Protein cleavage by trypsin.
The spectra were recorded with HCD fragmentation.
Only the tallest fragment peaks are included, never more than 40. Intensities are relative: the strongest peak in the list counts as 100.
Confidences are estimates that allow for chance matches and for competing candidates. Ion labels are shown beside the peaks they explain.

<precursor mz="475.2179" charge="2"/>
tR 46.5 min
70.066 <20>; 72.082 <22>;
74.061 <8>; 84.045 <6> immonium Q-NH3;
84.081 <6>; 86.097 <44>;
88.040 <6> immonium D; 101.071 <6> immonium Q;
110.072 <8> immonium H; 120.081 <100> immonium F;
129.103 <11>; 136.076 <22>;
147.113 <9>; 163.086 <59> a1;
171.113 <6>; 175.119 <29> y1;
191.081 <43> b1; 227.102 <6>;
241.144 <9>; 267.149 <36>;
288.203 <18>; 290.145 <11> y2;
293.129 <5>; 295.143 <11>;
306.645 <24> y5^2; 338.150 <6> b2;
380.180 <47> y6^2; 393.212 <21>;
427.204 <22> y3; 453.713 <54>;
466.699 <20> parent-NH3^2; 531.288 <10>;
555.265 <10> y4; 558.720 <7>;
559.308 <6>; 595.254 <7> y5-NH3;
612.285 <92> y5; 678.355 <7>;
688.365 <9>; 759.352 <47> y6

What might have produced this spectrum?
[+43.0058]-FFGQHDR
Certainty: 0.99

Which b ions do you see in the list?
b1 and b2.

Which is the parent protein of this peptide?
MYND-type zinc finger-containing chromatin reader ZMYND8 (ZMYND8, Q9ULU4), residues 307 to 313.

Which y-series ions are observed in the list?
y1, y2, y3, y4, y5 and y6.

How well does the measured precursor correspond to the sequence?
From the calculated m/z, 475.2174, an error of +1.1 ppm follows.